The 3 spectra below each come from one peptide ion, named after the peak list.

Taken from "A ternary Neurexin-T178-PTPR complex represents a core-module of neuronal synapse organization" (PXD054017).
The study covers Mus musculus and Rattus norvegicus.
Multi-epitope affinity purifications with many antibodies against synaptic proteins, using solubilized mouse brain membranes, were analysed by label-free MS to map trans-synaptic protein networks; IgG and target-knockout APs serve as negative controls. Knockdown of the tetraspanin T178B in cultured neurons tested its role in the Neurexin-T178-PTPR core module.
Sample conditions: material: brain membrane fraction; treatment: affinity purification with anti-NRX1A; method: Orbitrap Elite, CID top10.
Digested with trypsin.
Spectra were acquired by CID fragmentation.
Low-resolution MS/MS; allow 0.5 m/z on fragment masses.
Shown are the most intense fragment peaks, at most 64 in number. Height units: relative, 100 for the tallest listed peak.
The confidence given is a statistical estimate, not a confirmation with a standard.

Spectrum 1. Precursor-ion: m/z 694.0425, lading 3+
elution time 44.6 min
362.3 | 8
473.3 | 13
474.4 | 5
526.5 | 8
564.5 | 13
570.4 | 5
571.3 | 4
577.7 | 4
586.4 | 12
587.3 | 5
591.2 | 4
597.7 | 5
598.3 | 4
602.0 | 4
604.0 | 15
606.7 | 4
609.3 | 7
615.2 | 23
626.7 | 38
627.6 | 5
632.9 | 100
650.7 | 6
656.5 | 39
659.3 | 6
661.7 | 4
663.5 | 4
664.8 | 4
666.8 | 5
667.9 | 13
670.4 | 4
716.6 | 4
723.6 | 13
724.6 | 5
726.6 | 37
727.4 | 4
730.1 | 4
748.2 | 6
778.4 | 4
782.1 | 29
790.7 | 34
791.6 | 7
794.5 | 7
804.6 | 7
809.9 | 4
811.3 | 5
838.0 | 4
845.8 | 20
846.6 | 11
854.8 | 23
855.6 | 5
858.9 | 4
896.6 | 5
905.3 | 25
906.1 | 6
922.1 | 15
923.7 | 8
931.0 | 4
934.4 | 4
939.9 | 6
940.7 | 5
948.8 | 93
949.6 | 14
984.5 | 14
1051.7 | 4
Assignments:
632.9: y17+++
948.8: y17++
656.5: y18+++
626.7: y11++
726.6: y13++
790.7: y14++
905.3: y16++
854.8: y15++
604.0: y16+++
984.5: y18++
473.3: y4
723.6: y6
586.4: y5
526.5: y9++
923.7: y8
794.5: y7
804.6: b15++
587.3: y5 isotope
474.4: y4 isotope
724.6: y6 isotope
716.6: b7
1051.7: y9
Match: LASTQQSLAEKEAHLANLR (prob. 0.99)

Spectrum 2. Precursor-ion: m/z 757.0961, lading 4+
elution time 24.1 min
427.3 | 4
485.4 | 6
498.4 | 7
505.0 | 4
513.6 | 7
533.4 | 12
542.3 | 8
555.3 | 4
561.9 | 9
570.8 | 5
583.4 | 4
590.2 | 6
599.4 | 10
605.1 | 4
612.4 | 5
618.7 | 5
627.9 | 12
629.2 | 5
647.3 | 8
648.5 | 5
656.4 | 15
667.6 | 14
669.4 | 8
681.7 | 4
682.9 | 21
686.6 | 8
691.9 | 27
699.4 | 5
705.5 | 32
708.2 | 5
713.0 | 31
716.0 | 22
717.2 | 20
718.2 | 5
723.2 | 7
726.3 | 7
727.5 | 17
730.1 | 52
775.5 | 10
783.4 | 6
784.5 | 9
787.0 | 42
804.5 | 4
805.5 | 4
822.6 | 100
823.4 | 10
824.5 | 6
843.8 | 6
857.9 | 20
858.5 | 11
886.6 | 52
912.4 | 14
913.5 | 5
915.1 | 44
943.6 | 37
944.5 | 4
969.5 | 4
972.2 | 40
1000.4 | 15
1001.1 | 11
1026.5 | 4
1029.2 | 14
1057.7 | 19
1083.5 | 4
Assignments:
822.6: y17++
730.1: y15++
886.6: y19++
915.1: y20++
972.2: y22++
943.6: y21++
705.5: y25+++
691.9: b20++
682.9: b20-H2O++
857.9: y18++
1057.7: y25++
727.5: b21++
1000.4: y23++
656.4: b19++
1029.2: y24++
667.6: y23+++
912.4: b12
627.9: b18++
599.4: b17++
775.5: b22-H2O++
784.5: b22++
686.6: y24+++
669.4: b9
498.4: b6
726.3: b10
783.4: b11
612.4: b8
913.5: b12 isotope
969.5: b13
427.3: b5
555.3: b7
1083.5: b15
804.5: y7
Match: RAAGAAGGGGGEGGGGGGGAANPAGGDSAVAGDEERK (prob. 0.99)

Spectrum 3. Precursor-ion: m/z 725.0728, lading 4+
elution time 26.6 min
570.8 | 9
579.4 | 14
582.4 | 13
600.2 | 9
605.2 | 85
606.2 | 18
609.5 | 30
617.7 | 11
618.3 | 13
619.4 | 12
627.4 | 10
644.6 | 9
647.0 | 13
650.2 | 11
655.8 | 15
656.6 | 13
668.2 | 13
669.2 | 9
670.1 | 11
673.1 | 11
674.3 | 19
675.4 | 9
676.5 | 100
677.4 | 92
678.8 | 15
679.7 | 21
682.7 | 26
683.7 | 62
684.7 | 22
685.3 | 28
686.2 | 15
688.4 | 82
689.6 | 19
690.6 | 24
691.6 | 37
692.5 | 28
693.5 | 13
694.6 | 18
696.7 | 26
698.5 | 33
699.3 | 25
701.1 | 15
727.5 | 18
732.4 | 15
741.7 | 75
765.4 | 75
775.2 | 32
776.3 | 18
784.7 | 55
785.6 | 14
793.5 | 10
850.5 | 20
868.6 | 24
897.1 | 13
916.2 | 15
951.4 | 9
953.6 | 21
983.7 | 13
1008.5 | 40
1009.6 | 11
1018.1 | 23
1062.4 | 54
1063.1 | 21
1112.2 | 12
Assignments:
676.5: y6
605.2: y5
784.7: b22++
1062.4: b29++
1008.5: b14-H2O
691.6: b20++
775.2: y7
868.6: b24++
606.2: y5 isotope
776.3: y7 isotope
727.5: b21++
897.1: b25++
1009.6: b14-H2O isotope
951.4: b13-H2O
Match: RAAGAAGGGGGEGGGGGGGAANPAGGDSAVAGDEER (prob. 0.90)